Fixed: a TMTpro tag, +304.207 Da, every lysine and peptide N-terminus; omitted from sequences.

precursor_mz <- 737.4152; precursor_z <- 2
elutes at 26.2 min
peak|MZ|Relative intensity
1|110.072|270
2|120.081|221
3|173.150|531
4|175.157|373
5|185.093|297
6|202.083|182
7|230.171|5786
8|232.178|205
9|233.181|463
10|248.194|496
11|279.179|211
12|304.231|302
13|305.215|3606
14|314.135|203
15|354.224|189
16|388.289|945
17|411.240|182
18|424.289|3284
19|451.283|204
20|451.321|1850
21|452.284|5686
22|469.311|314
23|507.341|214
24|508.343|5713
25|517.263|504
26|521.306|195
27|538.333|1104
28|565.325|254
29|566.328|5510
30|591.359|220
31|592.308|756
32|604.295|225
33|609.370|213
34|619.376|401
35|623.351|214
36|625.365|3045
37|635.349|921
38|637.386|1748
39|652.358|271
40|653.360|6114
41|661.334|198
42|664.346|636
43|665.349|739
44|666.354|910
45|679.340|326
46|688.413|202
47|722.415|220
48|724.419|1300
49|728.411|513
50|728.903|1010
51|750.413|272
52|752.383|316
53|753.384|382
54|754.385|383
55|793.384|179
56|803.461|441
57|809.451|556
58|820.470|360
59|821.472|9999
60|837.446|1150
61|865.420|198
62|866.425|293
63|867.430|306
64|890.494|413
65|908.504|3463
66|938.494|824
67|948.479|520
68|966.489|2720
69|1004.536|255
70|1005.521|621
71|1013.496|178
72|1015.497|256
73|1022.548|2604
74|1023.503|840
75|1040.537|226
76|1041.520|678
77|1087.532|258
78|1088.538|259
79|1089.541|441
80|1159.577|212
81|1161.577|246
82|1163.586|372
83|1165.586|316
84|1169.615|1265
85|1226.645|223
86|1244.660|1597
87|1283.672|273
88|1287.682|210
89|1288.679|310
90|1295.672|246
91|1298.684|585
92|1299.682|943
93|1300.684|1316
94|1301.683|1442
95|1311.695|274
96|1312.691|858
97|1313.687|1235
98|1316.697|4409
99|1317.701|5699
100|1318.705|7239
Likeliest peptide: FNSPSEGK (prob. 99%)
PTMs: only the fixed ones | Elemental formula: C53[13C]14H106N12[15N]4O20 | Theoretical neutral mass: 1472.8120 Da | Share of listed intensity explained: 57% | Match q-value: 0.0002
Ions assigned:
ion	m/z
imm F	120.081
internal-SP	185.093
internal-NS	202.083
tag ion	305.215
internal-PSE	314.135
y5++	411.240
a1	424.289
y1	451.321
b1	452.284
y2	508.343
a2	538.333
b2	566.328
y3-H2O	619.376
a3	625.365
b3-H2O	635.349
y3	637.386
b3	653.360
a4	722.415
y4	724.419
prec-H2O++	728.411
prec-NH3++	728.903
b4	750.413
y5-H2O	803.461
a5	809.451
y5	821.472
b5	837.446
y6-H2O	890.494
y6	908.504
a6	938.494
b6-H2O	948.479
b6	966.489
y7-H2O	1004.536
y7-NH3	1005.521
y7	1022.548
b7	1023.503

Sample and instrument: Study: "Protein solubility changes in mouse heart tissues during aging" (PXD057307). Sampled organism(s): Mus musculus. The protease used was trypsin. Fragmentation by HCD; spectra measured on Q Exactive HF.